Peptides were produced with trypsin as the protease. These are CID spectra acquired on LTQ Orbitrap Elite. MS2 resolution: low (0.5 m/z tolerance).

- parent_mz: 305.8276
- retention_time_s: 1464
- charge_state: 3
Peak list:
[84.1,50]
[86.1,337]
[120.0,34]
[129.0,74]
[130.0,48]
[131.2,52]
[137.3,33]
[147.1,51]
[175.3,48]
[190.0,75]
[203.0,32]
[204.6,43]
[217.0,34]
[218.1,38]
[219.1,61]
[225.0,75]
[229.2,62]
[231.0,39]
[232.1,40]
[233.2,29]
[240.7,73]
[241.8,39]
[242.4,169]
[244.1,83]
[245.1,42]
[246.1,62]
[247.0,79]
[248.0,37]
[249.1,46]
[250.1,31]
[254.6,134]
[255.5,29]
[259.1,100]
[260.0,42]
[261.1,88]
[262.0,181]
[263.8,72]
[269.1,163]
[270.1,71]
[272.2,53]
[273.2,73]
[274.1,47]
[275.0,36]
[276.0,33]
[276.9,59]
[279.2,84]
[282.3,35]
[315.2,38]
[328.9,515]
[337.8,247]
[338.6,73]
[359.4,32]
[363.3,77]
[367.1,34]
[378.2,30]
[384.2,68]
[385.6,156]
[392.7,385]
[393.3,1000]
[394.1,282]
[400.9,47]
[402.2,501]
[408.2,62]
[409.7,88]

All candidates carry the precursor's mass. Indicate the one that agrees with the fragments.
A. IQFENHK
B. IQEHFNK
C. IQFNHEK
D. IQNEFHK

Candidate B: IQEHFNK.

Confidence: probable, 90%
Fragment assignments:
mz,ion
147.1,y1
261.1,y2
408.2,y3
337.8,y5++
254.6,b4++
385.6,b6++
244.1,y2-NH3
86.1,immonium L/I
120.0,immonium F